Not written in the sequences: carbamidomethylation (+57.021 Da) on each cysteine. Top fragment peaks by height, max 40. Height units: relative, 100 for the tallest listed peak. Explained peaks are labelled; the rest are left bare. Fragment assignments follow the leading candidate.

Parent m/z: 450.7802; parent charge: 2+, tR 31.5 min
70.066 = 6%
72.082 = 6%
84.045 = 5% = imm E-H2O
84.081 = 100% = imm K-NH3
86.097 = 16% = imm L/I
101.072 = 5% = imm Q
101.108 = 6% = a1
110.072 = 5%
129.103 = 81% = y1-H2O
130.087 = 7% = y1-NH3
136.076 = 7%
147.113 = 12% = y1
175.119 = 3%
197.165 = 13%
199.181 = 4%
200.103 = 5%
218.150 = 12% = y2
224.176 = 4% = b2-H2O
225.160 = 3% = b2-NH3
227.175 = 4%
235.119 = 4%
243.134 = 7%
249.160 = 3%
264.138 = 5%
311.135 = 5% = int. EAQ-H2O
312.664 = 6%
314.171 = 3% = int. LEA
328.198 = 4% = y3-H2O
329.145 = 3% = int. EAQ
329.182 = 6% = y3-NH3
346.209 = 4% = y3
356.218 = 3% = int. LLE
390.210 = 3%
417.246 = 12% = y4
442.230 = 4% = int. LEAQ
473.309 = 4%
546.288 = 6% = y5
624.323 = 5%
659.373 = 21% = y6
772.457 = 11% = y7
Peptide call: KLLEAQAK
Match confidence: near certain
Mods: none | Chemical formula: C40H73N11O12 | Monoisotopic mass: 899.5440 Da | Error: +2.0 ppm | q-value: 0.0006 | Precursor neutral mass: 899.546 Da

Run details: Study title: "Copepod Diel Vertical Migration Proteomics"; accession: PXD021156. Recorded for this sample: organism: Pleuromamma xiphias; material: whole body (single copepod); setting: open ocean, subtropical Atlantic, plankton tow. The sample was digested using trypsin. The peptide ions were fragmented by HCD; the mass spectrometer was Q Exactive.